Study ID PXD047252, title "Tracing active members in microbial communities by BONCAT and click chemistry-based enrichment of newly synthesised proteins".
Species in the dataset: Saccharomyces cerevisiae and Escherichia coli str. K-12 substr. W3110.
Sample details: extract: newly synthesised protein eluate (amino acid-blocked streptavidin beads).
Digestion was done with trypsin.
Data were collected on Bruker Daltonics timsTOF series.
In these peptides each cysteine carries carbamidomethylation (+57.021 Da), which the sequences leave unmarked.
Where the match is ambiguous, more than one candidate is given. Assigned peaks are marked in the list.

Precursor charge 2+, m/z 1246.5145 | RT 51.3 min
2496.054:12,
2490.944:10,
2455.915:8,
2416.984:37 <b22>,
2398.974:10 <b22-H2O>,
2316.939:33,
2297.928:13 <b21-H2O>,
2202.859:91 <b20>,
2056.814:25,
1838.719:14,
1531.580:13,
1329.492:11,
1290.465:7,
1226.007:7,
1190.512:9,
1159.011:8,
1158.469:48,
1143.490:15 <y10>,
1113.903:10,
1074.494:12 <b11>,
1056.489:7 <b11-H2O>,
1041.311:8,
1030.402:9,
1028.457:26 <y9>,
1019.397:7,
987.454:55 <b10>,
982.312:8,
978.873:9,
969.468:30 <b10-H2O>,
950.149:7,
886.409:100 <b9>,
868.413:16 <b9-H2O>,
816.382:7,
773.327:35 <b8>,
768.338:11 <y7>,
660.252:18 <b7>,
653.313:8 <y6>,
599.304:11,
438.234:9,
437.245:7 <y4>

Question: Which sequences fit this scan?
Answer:
- TDADAADLITSDCDPYDSEFITG - high

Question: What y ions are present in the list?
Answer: y4, y6, y7, y9 and y10.